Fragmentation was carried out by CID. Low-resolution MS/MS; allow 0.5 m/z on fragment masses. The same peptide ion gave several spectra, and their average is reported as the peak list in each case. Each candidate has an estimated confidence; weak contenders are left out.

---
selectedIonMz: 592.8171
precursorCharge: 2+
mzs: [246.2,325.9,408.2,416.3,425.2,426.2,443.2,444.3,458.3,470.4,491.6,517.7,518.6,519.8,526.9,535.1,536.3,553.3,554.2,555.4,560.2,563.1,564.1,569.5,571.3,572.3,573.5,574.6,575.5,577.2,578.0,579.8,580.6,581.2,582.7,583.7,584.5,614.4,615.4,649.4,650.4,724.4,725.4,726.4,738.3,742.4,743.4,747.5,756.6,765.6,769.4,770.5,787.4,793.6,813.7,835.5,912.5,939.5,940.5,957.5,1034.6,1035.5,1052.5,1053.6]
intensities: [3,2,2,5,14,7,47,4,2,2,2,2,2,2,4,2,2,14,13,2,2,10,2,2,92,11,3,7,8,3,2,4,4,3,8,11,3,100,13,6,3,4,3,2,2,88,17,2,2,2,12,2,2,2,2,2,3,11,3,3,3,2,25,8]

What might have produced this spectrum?
GQSGLQPTGLLN (99%)

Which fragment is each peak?
246.2: y2, 416.3: y4, 425.2: b5-H2O, 443.2: b5, 444.3: b5 isotope, 553.3: b6-H2O, 571.3: b6, 572.3: b6 isotope, 583.7: precursor-H2O^2+, 614.4: y6, 615.4: y6 isotope, 724.4: y7-H2O, 742.4: y7, 743.4: y7 isotope, 769.4: b8, 770.5: b8 isotope, 912.5: y9, 939.5: b10, 940.5: b10 isotope, 1034.6: b11-H2O, 1052.5: b11, 1053.6: b11 isotope

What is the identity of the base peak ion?
Identity of m/z 614.4: y6 - the last 6 residues (PTGLLN), charge 1+.

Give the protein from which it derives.
Rano class II histocompatibility antigen, D-1 beta chain (RT1-Db1, P18211), residues 253 to 264.

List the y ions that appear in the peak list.
y2, y4, y6, y7 and y9.

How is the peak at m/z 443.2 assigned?
m/z 443.2 represents b5, namely the first 5 residues (GQSGL), charge 1+.